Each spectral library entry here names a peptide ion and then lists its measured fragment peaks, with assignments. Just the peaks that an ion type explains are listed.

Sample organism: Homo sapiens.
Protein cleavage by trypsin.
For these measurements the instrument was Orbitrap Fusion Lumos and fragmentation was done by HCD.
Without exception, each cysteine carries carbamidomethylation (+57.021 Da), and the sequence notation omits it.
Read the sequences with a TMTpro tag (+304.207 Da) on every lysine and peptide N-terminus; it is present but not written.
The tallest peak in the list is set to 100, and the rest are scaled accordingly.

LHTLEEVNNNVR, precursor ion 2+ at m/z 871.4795
110.07	3 "immonium H"
175.12	18 "y1"
229.09	3 "int(NN)"
239.11	4 "int(HT)"
257.16	2 "y2-17"
274.19	6 "y2"
305.21	17 "tag ion"
371.20	6 "y3-17"
388.23	4 "y3"
390.30	28 "a1"
418.30	74 "b1"
485.25	6 "y4-17"
502.27	6 "y4"
514.29	10 "b6(2+)"
527.36	12 "a2"
555.36	26 "b2"
563.83	5 "b7(2+)"
599.29	6 "y5-17"
611.84	2 "b8-18(2+)"
616.32	11 "y5"
620.85	6 "b8(2+)"
628.41	4 "a3"
638.40	3 "b3-18"
653.83	5 "y11-18(2+)"
656.41	14 "b3"
662.83	3 "y11(2+)"
668.86	2 "b9-18(2+)"
677.87	6 "b9(2+)"
715.38	20 "y6"
726.38	4 "b10-17(2+)"
734.89	6 "b10(2+)"
741.49	3 "a4"
751.48	4 "b4-18"
769.49	10 "b4"
784.43	2 "b11(2+)"
844.43	23 "y7"
862.47	33 "prec-18(2+)"
898.53	13 "b5"
973.47	22 "y8"
1027.57	16 "b6"
1086.55	34 "y9"
1126.64	7 "b7"
1169.59	4 "y10-18"
1170.57	3 "y10-17"
1187.60	56 "y10"
1240.68	6 "b8"
1306.65	7 "y11-18"
1307.64	10 "y11-17"
1324.66	100 "y11"
1354.73	3 "b9"
1468.77	5 "b10"
Conf.: 99%

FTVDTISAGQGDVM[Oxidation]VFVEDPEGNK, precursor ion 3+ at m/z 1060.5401
120.08	10 "immonium F"
301.11	6 "int(QGD)"
305.21	9 "tag ion"
346.21	5 "int(VFV)"
358.14	12 "int(GQGD)"
394.18	13 "int(M[Oxidation]VF)"
419.16	8 "int(GDVM[Oxidation])"
424.74	12 "y5(2+)"
451.32	27 "y1"
452.28	12 "b1"
553.33	9 "b2"
565.36	6 "y2"
622.38	24 "y3"
652.40	17 "b3"
767.43	29 "b4"
830.47	8 "y5-18"
848.48	100 "y5"
868.47	29 "b5"
953.56	7 "a6"
954.56	8 "a6 isotope"
963.51	21 "y6"
981.56	42 "b6"
1050.58	12 "b7-18"
1068.59	19 "b7"
1074.53	6 "y7-18"
1092.55	29 "y7"
1121.62	21 "b8-18"
1139.63	23 "b8"
1191.62	19 "y8"
1196.65	12 "b9"
1324.71	14 "b10"
1338.69	16 "y9"
1496.75	17 "b12"
Conf.: 99%

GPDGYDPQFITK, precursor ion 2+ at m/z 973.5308
226.12	8 "int(PQ)"
305.21	12 "tag ion"
334.24	1 "a1"
362.24	21 "b1"
373.19	6 "int(PQF)"
451.32	34 "y1"
486.27	3 "int(PQFI)"
548.20	5 "int(PDGYD)"
552.37	40 "y2"
574.32	46 "b3"
587.32	2 "int(PQFIT)"
631.34	6 "b4"
665.45	20 "y3"
766.41	7 "a5"
794.40	12 "b5"
812.52	14 "y4"
891.42	3 "b6-18"
909.43	100 "b6"
923.56	2 "y5-17"
940.58	3 "y5"
1006.49	2 "b7"
1019.62	4 "y6-18"
1020.62	4 "y6-18 isotope"
1037.63	82 "y6"
1038.63	90 "y6 isotope"
1106.54	2 "a8"
1134.54	10 "b8"
1135.54	11 "b8 isotope"
1152.66	7 "y7"
1153.66	8 "y7 isotope"
1253.61	3 "a9"
1281.61	9 "b9"
1372.74	7 "y9"
1394.69	5 "b10"
1495.74	2 "b11"
1584.83	2 "y11"
Conf.: 99%

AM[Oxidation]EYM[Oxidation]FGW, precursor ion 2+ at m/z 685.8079
120.08	41 "immonium F"
136.08	57 "immonium Y"
159.09	21 "immonium W"
205.10	40 "y1"
244.11	6 "y2-18"
262.12	42 "y2"
305.21	5 "tag ion"
376.25	22 "b1"
409.19	7 "y3"
523.29	24 "b2"
588.33	12 "b3-64"
624.33	7 "a3"
652.33	100 "b3"
751.39	17 "b4-64"
787.40	14 "a4"
815.39	62 "b4"
898.43	35 "b5-64"
962.43	27 "b5"
1045.50	6 "b6-64"
1102.52	5 "b7-64"
Conf.: 99%

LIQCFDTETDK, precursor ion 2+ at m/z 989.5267
120.08	2 "immonium F"
305.21	34 "tag ion"
390.30	35 "a1"
418.30	100 "b1"
423.13	2 "int(CFD)"
451.32	69 "y1"
503.39	8 "a2"
531.38	66 "b2"
566.35	22 "y2"
631.45	6 "a3"
659.44	38 "b3"
667.39	31 "y3"
778.43	3 "y4-18"
791.48	9 "a4"
796.44	16 "y4"
819.47	22 "b4"
879.47	3 "y5-18"
897.48	50 "y5"
938.54	6 "a5"
966.54	17 "b5"
980.52	12 "prec-18(2+)"
994.51	2 "y6-18"
1012.51	25 "y6"
1064.54	2 "b6-17"
1081.57	57 "b6"
1154.62	3 "a7"
1159.58	25 "y7"
1164.60	3 "b7-18"
1182.61	11 "b7"
1283.67	3 "a8"
1293.65	5 "b8-18"
1301.60	2 "y8-18"
1302.59	2 "y8-17"
1311.66	25 "b8"
1319.61	32 "y8"
1412.70	7 "b9"
1429.66	6 "y9-18"
1430.65	20 "y9-17"
1447.67	31 "y9"
1509.72	5 "b10-18"
1510.70	3 "b10-17"
1527.73	39 "b10"
1542.74	5 "y10-18"
1560.75	31 "y10"
Conf.: 99%

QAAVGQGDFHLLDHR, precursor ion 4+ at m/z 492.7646
110.07	16 "immonium H"
120.08	6 "immonium F"
157.11	2 "y1-18"
158.09	2 "y1-17"
175.12	18 "y1"
186.09	6 "int(GQ)"
223.16	2 "int(HL-28)"
251.15	3 "int(HL)"
257.14	2 "int(FH-28)"
285.13	5 "int(FH)"
294.17	5 "y2-18"
295.15	3 "y2-17"
301.11	2 "int(QGD)"
305.21	7 "tag ion"
312.18	100 "y2"
358.14	2 "int(GQGD)"
395.72	6 "y6(2+)"
398.22	3 "int(FHL)"
405.28	5 "a1"
427.20	7 "y3"
433.27	52 "b1"
457.18	3 "int(GDFH)"
469.25	6 "y7(2+)"
476.32	7 "a2"
479.26	7 "int(HLLD)"
504.31	87 "b2"
540.29	14 "y4"
547.35	8 "a3"
555.28	7 "y9(2+)"
558.32	2 "b3-17"
575.35	69 "b3"
610.30	2 "y10-18(2+)"
610.80	5 "y10-17(2+)"
638.81	2 "y11-18(2+)"
639.31	3 "y11-17(2+)"
647.82	15 "y11(2+)"
653.37	20 "y5"
674.42	4 "b4"
697.35	4 "y12(2+)"
790.43	13 "y6"
937.50	7 "y7"
1052.53	2 "y8"
1109.55	10 "y9"
Conf.: 99%